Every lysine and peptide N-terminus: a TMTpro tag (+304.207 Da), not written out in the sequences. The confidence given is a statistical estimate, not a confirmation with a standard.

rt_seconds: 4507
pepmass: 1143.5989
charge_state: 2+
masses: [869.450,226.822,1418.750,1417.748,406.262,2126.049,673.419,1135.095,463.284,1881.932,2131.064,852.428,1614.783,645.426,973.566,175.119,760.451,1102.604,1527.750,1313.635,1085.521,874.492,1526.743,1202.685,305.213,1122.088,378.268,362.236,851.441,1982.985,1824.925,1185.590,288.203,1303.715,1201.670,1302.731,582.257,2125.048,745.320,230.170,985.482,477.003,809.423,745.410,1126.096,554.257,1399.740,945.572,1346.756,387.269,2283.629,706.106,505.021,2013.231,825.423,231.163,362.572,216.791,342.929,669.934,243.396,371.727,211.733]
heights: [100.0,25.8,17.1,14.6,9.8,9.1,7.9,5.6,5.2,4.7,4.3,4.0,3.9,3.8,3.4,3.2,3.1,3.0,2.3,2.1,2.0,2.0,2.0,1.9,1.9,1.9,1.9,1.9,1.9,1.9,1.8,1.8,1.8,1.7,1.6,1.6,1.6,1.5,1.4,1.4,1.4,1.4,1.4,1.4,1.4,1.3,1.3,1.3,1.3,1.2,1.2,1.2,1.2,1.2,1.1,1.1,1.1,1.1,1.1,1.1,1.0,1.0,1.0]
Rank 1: TGPLSGGVEVTDPGTYYLR (high, 99%)
Modified residues: only the fixed ones | Formula: C96[13C]7H161N23[15N]2O33 | Monoisotopic mass: 2285.1864 Da | Precursor error: -1.4 ppm | Intensity explained: 70% | Observed mass: 2285.183 Da | Order not shown by the fragments: P3-L4, P13-Y17
Peaks accounted for: 175.12 y1+ | 288.20 y2+ | 869.45 y7+ | 1085.52 y9+ | 1313.64 y11+ | 1526.74 y14+ | 406.26 b1+ | 463.28 b2+ | 673.42 b4+ | 760.45 b5+ | 874.49 b7+ | 973.57 b8+ | 1102.60 b9+ | 1201.67 b10+ | 1302.73 b11+ | 1417.75 b12+ | 851.44 y7-H2O+ | 852.43 y7-NH3+ | 1399.74 b12-H2O+ | 378.27 a1+ | 645.43 a4+ | 945.57 a8+ | 1135.10 prec-NH3++ | 582.26 internal PGTYY | 305.21 tag ion | 1418.75 b12+ 13C | 1527.75 y14+ 13C

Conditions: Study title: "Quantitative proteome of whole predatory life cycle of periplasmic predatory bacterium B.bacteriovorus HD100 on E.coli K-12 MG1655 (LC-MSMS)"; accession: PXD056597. Biological source: Bdellovibrio bacteriovorus HD100. Experimental condition: strain: HD100 and K-12 MG1655; material: cell pellet; genotype: wild type; medium: Ca/HEPES buffer. Proteolysis was carried out with trypsin. The measurements were made on Orbitrap Fusion Lumos.